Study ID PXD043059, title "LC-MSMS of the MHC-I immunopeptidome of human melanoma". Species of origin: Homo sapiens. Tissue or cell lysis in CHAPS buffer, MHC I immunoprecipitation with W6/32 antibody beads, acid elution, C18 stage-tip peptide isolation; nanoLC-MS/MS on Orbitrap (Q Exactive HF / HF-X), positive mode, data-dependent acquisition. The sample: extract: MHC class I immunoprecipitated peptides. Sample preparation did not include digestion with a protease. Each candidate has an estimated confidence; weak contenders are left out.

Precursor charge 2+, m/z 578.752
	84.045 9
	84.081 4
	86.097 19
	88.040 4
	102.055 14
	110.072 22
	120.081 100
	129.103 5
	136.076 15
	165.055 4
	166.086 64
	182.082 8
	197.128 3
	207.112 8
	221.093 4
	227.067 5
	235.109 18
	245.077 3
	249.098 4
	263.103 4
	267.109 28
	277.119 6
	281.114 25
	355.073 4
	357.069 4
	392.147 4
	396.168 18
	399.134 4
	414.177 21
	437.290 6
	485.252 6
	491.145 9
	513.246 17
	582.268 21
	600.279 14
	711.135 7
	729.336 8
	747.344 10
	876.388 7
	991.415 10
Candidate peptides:
1. HEFVSFEDF, very high, 99%
Molecular formula: C55H69N11O17; Theoretical neutral mass: 1155.4873 Da; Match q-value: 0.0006; Protein: E3 ubiquitin-protein ligase UBR1 (UBR1, Q8IWV7); Observed mass: 1155.489 Da; Order not shown by the fragments: H1-E2
Peak identities: imm(E-H2O) at 84.045; imm(D) at 88.040; imm(E) at 102.055; imm(H) at 110.072; imm(F) at 120.081; y1+ at 166.086; int(SF-CO) at 207.112; int(ED-H2O) at 227.067; int(SF) at 235.109; int(ED) at 245.077; b2-H2O+ at 249.098; y2-H2O+ at 263.103; b2+ at 267.109; int(EF) at 277.119; y2+ at 281.114; y3-H2O+ at 392.147; b3-H2O+ at 396.168; b3+ at 414.177; a4+ at 485.252; b4+ at 513.246; b5-H2O+ at 582.268; b5+ at 600.279; b6-H2O+ at 729.336; b6+ at 747.344; b7+ at 876.388; b8+ at 991.415